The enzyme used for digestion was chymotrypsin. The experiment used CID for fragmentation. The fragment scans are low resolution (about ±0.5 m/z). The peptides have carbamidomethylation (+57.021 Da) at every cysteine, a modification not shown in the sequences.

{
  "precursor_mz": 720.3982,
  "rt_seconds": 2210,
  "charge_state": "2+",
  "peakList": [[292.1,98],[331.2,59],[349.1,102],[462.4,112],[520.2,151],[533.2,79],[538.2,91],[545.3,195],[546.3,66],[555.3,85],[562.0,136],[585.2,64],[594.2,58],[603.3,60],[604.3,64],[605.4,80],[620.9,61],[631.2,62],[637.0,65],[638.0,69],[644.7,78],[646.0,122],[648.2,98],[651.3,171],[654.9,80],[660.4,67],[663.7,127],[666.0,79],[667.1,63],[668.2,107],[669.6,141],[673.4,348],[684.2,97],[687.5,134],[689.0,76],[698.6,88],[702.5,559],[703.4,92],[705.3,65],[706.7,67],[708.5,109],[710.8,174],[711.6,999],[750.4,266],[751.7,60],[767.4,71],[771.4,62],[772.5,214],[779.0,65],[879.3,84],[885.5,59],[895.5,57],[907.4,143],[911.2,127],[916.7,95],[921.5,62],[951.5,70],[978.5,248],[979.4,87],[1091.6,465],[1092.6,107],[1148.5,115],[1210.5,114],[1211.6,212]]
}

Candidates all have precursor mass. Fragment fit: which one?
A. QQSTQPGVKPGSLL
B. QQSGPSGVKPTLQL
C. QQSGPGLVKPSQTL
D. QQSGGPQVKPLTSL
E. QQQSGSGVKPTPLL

Answer: C (QQSGPGLVKPSQTL).

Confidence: very strong
Peak labels: b6-NH3 = 538.2, y5 = 545.3, y5 13C = 546.3, b6 = 555.3, b7-NH3 = 651.3, b13²⁺ = 654.9, b7 = 668.2, y6 = 673.4, prec-H2O²⁺ = 711.6, b8-NH3 = 750.4, b8 = 767.4, y7 = 772.5, y8 = 885.5, b9 = 895.5